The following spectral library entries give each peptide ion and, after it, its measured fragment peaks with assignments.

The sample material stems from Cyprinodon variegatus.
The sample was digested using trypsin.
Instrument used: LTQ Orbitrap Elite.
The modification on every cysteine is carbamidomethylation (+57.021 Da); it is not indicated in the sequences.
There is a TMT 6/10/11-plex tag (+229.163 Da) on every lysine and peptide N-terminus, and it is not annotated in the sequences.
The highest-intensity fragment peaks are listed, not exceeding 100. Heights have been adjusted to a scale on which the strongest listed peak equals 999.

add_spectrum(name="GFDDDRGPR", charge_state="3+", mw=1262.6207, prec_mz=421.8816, ms2=[(600.318, 999, "y5+"), (485.293, 617, "y4+"), (329.193, 530, "y3+"), (120.081, 430, "F immonium"), (255.249, 383), (251.248, 365), (255.261, 334), (549.288, 332, "b3+"), (175.119, 314, "y1+"), (664.314, 307, "b4+"), (813.349, 256, "y7-NH3+"), (715.348, 237, "y6+"), (583.295, 233, "y5-NH3+"), (287.192, 229, "b1+"), (257.255, 208), (468.268, 205, "y4-NH3+"), (434.260, 183, "b2+"), (1108.510, 168), (257.268, 163), (230.170, 153, "tag ion"), (406.266, 150, "a2+"), (177.103, 142), (261.269, 139), (272.172, 127, "y2+"), (698.321, 112, "y6-NH3+"), (935.442, 106, "b6+"), (312.167, 106, "y3-NH3+"), (1034.466, 105), (112.087, 105, "R-NH3 immonium"), (1263.622, 93, "precursor+"), (779.342, 91, "b5+"), (255.145, 89, "y2-NH3+"), (329.157, 89, "internal-DRG"), (592.331, 73), (115.087, 73), (213.627, 70), (796.373, 69), (830.375, 69, "y7+"), (1091.485, 68), (554.259, 68), (262.184, 67), (444.220, 66), (992.466, 66, "b7+"), (255.109, 63), (541.271, 59), (506.241, 58), (445.735, 55), (158.093, 51, "y1-NH3+"), (259.197, 49, "a1+"), (977.441, 49, "y8+"), (339.178, 48), (482.738, 45), (426.246, 44), (1088.474, 42), (960.414, 40, "y8-NH3+"), (272.136, 38, "internal-DR"), (454.226, 38), (155.082, 37, "internal-GP"), (110.071, 35), (140.082, 34), (477.303, 34), (231.061, 33, "internal-DD"), (283.147, 32), (215.114, 32), (263.103, 32, "internal-FD"), (539.304, 31), (795.334, 30), (770.339, 30), (213.123, 29), (443.274, 29), (213.087, 28), (311.183, 28, "y3-H2O+"), (444.184, 28, "internal-DDRG"), (478.250, 27), (451.241, 27), (291.659, 27, "y5-H2O++"), (262.135, 27), (186.153, 26), (113.071, 26), (203.066, 26, "internal-DD-CO"), (205.098, 26), (707.354, 25), (553.756, 23), (655.317, 23), (212.139, 23), (185.056, 23), (387.161, 23, "internal-DDR"), (540.289, 22), (205.114, 22), (116.071, 21), (237.098, 21), (212.103, 21), (320.124, 21), (593.278, 20), (203.637, 20), (269.161, 20), (918.414, 20, "b6-NH3+"), (429.090, 20), (312.131, 19), (398.174, 19)])
How sure: secure

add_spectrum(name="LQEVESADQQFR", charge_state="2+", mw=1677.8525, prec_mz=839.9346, ms2=[(230.171, 999, "tag ion"), (255.249, 827), (251.248, 637), (578.304, 565, "y4+"), (255.261, 552), (429.089, 486), (1678.862, 410, "precursor+"), (1524.728, 363), (1521.720, 321), (600.354, 320, "b3+"), (257.268, 314), (315.259, 289, "a1+"), (1523.738, 274), (343.255, 271, "b1+"), (257.256, 227), (471.312, 208, "b2+"), (175.119, 204, "y1+"), (110.072, 202), (159.092, 197), (828.465, 183, "b5+"), (259.263, 173), (120.081, 172, "F immonium"), (1336.604, 170, "y11+"), (261.269, 166), (980.434, 146, "y8+"), (305.162, 146, "y2-NH3+"), (915.495, 128, "b6+"), (1208.546, 125, "y10+"), (874.485, 114), (982.633, 110), (1101.559, 107, "b8+"), (572.365, 106, "a3+"), (1689.030, 106), (699.426, 105, "b4+"), (212.104, 104), (1614.111, 103), (186.153, 103), (101.070, 97, "Q immonium"), (1623.888, 97), (1542.155, 95), (155.082, 93), (1369.079, 93), (258.109, 92), (1295.424, 91), (188.160, 90), (891.402, 89), (851.402, 86, "y7+"), (794.346, 85), (229.119, 84), (1256.219, 82), (274.104, 77, "internal-SAD"), (919.534, 77), (575.289, 75), (520.328, 75), (606.685, 73), (593.905, 72), (337.794, 72), (561.278, 71, "y4-NH3+"), (695.977, 70), (759.424, 70), (589.321, 70), (676.306, 67, "y5-NH3+"), (735.315, 66), (885.650, 65), (339.167, 65), (746.832, 64), (771.933, 63), (629.375, 63), (522.066, 62), (473.150, 61), (322.188, 60, "y2+"), (445.718, 59), (746.770, 57), (173.150, 57), (361.979, 57), (433.553, 54), (109.209, 53), (343.140, 53), (240.098, 53), (231.113, 51), (124.415, 50), (191.570, 49), (190.097, 48), (288.061, 48), (239.115, 48), (291.983, 47), (278.547, 46), (166.512, 46), (115.087, 45), (155.126, 42), (119.051, 42), (109.448, 41), (163.153, 41), (153.726, 41), (135.885, 40), (154.199, 40), (143.601, 37)])
How sure: secure

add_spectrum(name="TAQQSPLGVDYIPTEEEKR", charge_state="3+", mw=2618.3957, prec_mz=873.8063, ms2=[(1117.605, 999, "y7+"), (745.404, 470, "b5+"), (255.249, 442), (727.393, 391, "b5-H2O+"), (230.170, 388, "tag ion"), (251.248, 311), (253.242, 301), (136.076, 266, "Y immonium"), (1100.581, 258, "y7-NH3+"), (255.261, 242), (530.314, 213, "b3+"), (658.372, 210, "b4+"), (257.255, 205), (429.088, 192), (1226.647, 190, "b10+"), (257.268, 175), (402.255, 147, "b2+"), (492.302, 141), (393.233, 140), (482.262, 139, "internal-PLGVD"), (261.269, 136), (331.218, 123, "b1+"), (1012.559, 119, "b8+"), (445.721, 107), (1393.734, 88), (630.376, 82, "a4+"), (183.149, 76), (175.119, 74, "y1+"), (955.541, 71, "b7+"), (547.340, 68), (1002.506, 65), (790.463, 64, "y4+"), (1057.562, 64), (744.401, 61), (1709.364, 58), (373.205, 57), (655.364, 56), (1635.976, 56), (1009.297, 55), (1230.681, 55, "y8+"), (717.410, 54, "a5+"), (1788.248, 54), (1621.101, 53), (329.690, 53), (502.318, 52, "a3+"), (532.374, 51, "y2+"), (943.494, 48, "internal-PTEEEK"), (1306.244, 48), (1063.243, 47), (1508.769, 47, "y10+"), (627.370, 47), (1342.344, 46), (1307.074, 45), (1471.033, 45), (962.488, 44), (1297.740, 44), (1533.772, 44), (1236.229, 44), (268.165, 44, "internal-PLG"), (842.454, 43, "b6+"), (1468.495, 43), (1336.177, 42), (265.660, 42), (821.299, 42), (464.305, 41), (1254.621, 41), (173.150, 40), (1256.393, 40), (667.556, 40), (468.257, 39), (940.007, 39), (560.812, 39), (374.259, 37, "a2+"), (866.359, 37), (186.153, 36), (736.018, 36), (801.265, 35), (729.364, 35), (303.222, 35, "a1+"), (1003.869, 34), (1216.564, 34), (546.924, 34), (376.275, 34), (718.917, 34), (590.008, 33), (365.239, 33), (562.343, 32), (602.964, 32), (301.168, 32), (343.671, 32), (562.206, 32), (565.549, 31), (581.648, 31), (157.097, 31, "internal-GV"), (586.548, 30), (478.991, 30), (151.865, 30), (365.656, 30), (339.240, 29), (325.569, 29)])
How sure: secure

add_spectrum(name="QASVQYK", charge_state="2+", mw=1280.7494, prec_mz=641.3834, ms2=[(255.249, 999), (253.242, 836), (251.248, 617), (230.170, 528, "tag ion"), (255.261, 441), (444.596, 403), (257.255, 351), (1281.756, 322, "precursor+"), (1126.639, 296), (257.268, 253), (516.298, 221, "b3+"), (261.269, 216), (358.229, 211, "b1+"), (667.397, 159, "y3+"), (539.339, 159, "y2+"), (376.275, 124, "y1+"), (429.265, 118, "b2+"), (743.425, 109, "b5+"), (330.234, 108, "a1+"), (429.088, 107), (615.368, 97, "b4+"), (445.817, 77), (587.371, 65, "a4+"), (445.788, 61), (924.541, 61, "y6+"), (853.496, 60, "y5+"), (1124.632, 55), (248.181, 54), (186.153, 54), (173.150, 53), (650.370, 45, "y3-NH3+"), (488.302, 44, "a3+"), (444.567, 39), (766.464, 39, "y4+"), (188.160, 34), (925.532, 31), (597.356, 29, "b4-H2O+"), (715.429, 28, "a5+"), (110.071, 28), (401.272, 27, "a2+"), (247.197, 26), (1107.606, 24), (906.485, 24, "b6+"), (600.355, 24), (229.167, 21), (1052.590, 20), (486.287, 20), (1110.610, 19), (330.271, 19), (975.560, 18), (175.119, 18), (349.306, 18), (386.204, 17), (1191.423, 17), (895.166, 17), (204.109, 17), (1262.339, 16), (309.245, 16), (949.898, 16), (878.485, 16), (317.203, 16), (706.388, 16), (1170.498, 16), (611.306, 15), (768.403, 15), (1030.035, 15), (720.379, 15), (569.362, 15), (176.160, 14), (898.210, 14), (803.977, 14), (156.123, 14), (822.725, 14), (445.742, 13), (617.412, 12), (443.641, 12), (554.969, 12), (315.166, 12), (680.428, 12), (261.193, 12), (585.356, 12), (281.996, 12), (530.356, 11), (509.690, 11), (244.897, 11), (397.831, 11), (373.099, 11), (217.459, 11), (367.125, 11), (436.231, 11), (394.864, 11), (398.290, 11), (312.831, 10), (403.441, 10), (329.235, 10), (316.058, 10)])
How sure: secure

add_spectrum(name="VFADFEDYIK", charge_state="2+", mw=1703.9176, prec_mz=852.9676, ms2=[(255.249, 999), (230.170, 658, "tag ion"), (251.248, 563), (255.261, 502), (257.255, 303), (329.239, 249, "b1+"), (662.369, 228, "b4+"), (257.268, 213), (301.244, 200, "a1+"), (261.268, 193), (376.276, 185, "y1+"), (1053.511, 161, "b7+"), (476.307, 139, "b2+"), (652.423, 89, "y3+"), (429.089, 62), (334.139, 62, "internal-FAD"), (809.438, 60, "b5+"), (186.153, 58), (547.344, 52, "b3+"), (448.312, 49, "a2+"), (120.081, 46, "F immonium"), (489.360, 46, "y2+"), (188.160, 40), (136.076, 40, "Y immonium"), (938.476, 39, "b6+"), (173.150, 36), (1043.555, 34, "y6+"), (229.167, 34), (1216.565, 33, "b8+"), (1585.314, 33), (1376.686, 32, "y9+"), (133.086, 28), (519.348, 26, "a3+"), (1665.090, 26), (1229.617, 26, "y8+"), (1472.506, 25), (392.146, 25, "internal-DFE"), (1383.452, 25), (1538.897, 25), (235.108, 24), (894.976, 22), (1188.538, 21), (1282.065, 21), (767.449, 21, "y4+"), (351.311, 20), (970.859, 19), (550.430, 19), (981.875, 19), (364.493, 19), (236.824, 18), (753.788, 18), (147.275, 18), (451.090, 17), (846.996, 17), (635.064, 16), (497.961, 16), (421.427, 16), (380.580, 16), (543.291, 15), (181.364, 15), (535.768, 15), (368.244, 14), (391.687, 13), (295.727, 13), (424.418, 13), (175.157, 13), (220.150, 13), (113.331, 12), (279.055, 12), (210.835, 12), (236.024, 12), (149.369, 12), (155.070, 12), (119.636, 11), (205.187, 11), (248.179, 11), (146.529, 11), (191.942, 11), (111.880, 11), (140.707, 11), (142.662, 11), (157.543, 10)])
How sure: secure

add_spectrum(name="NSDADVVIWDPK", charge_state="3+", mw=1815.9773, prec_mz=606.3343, ms2=[(732.336, 999, "b5+"), (473.329, 840, "y2+"), (831.404, 358, "b6+"), (376.276, 198, "y1+"), (255.248, 161), (930.473, 154, "b7+"), (546.272, 152, "b3+"), (159.092, 151, "W immonium"), (230.170, 143, "tag ion"), (253.242, 123), (251.247, 95), (588.355, 85, "y3+"), (255.261, 79), (803.409, 63, "a6+"), (617.308, 63, "b4+"), (285.087, 41), (136.076, 40), (695.431, 39), (257.268, 39), (276.134, 32), (344.213, 30, "b1+"), (774.435, 30, "y4+"), (660.352, 29), (548.361, 29), (902.479, 26, "a7+"), (429.088, 26), (261.269, 25), (419.155, 23), (141.102, 20), (1043.557, 19, "b8+"), (814.512, 18), (431.246, 18, "b2+"), (447.313, 17), (265.164, 17), (304.129, 15), (318.212, 15), (345.291, 15), (170.060, 14), (132.081, 14), (715.311, 14, "b5-NH3+"), (794.496, 14), (731.341, 12), (330.270, 12), (259.108, 12), (302.114, 12, "internal-WD"), (360.118, 11), (185.165, 11), (277.118, 11), (202.086, 11), (403.249, 11, "a2+"), (1015.562, 11, "a8+"), (634.335, 10), (909.526, 10)])
How sure: secure